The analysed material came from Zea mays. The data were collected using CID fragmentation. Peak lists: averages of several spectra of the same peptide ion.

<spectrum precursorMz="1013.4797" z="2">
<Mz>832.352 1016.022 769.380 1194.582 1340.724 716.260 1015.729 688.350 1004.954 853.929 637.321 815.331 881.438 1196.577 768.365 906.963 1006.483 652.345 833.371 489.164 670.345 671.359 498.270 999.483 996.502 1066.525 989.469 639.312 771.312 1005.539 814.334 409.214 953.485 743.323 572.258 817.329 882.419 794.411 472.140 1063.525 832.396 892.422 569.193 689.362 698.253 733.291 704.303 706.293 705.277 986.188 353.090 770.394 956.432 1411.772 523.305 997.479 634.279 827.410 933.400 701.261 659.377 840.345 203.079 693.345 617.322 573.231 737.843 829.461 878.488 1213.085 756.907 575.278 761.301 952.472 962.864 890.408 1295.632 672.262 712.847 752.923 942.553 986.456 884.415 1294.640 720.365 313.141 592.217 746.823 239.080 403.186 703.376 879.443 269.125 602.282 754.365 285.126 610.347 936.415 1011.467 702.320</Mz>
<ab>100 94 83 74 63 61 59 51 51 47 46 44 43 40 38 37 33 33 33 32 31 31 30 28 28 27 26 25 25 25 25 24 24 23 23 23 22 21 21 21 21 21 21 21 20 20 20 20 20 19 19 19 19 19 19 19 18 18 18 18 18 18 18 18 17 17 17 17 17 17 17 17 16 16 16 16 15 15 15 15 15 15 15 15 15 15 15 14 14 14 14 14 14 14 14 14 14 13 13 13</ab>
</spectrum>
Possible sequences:
  GMADNPFVQNALMDLYAR: 0.99
Modifications: none; Elemental formula: C88H136N24O27S2; Order taken from the database: G1-N5, P6-F7, D14-L15, Y16-R18
Fragment matches:
mz,ion
409.214,y3
472.140,b5-17
489.164,b5
569.193,b6-17
637.321,y5
716.260,b7-17
733.291,b7
768.365,y6
769.380,y13(2+)
814.334,b8-18
815.331,b8-17
832.352,b8
881.438,y7
952.472,y8
1004.954,precursor-17(2+)
1066.525,y9
1194.582,y10